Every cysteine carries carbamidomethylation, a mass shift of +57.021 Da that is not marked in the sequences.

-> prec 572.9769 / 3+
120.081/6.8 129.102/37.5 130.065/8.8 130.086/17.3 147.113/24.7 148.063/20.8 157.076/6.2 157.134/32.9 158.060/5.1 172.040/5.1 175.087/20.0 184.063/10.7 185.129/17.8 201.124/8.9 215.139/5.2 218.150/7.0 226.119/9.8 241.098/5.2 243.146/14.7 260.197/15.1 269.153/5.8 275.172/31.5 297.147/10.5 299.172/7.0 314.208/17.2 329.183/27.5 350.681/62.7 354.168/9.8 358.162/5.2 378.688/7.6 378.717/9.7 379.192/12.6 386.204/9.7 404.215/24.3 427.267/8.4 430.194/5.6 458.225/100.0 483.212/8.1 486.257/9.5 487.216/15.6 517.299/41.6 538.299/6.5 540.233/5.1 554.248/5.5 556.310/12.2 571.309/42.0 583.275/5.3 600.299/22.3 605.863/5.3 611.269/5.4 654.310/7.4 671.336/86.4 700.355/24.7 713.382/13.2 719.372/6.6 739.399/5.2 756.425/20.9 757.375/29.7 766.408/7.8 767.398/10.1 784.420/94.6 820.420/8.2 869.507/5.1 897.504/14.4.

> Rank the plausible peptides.
ALNKEDILTW[Oxidation]LEGAK, 99%

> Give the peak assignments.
{"b7": 784.420, "b6": 671.336, "y5": 517.299, "y1-H2O": 129.102, "a2": 157.134, "y3": 275.172, "y1": 147.113, "y4": 404.215, "a7": 756.425, "b2": 185.129, "y1-NH3": 130.086, "int NKED": 487.216, "int NK": 243.146, "b8": 897.504, "b5": 556.310, "b7-NH3": 767.398, "y4-H2O": 386.204, "int KEDI": 486.257, "y2-NH3": 201.124, "b4": 427.267, "y7": 820.420, "b7-H2O": 766.408, "b6-NH3": 654.310, "y2": 218.150, "b3": 299.172, "y6": 719.372, "b5-H2O": 538.299, "int LT": 215.139, "int EDI": 358.162, "a8": 869.507}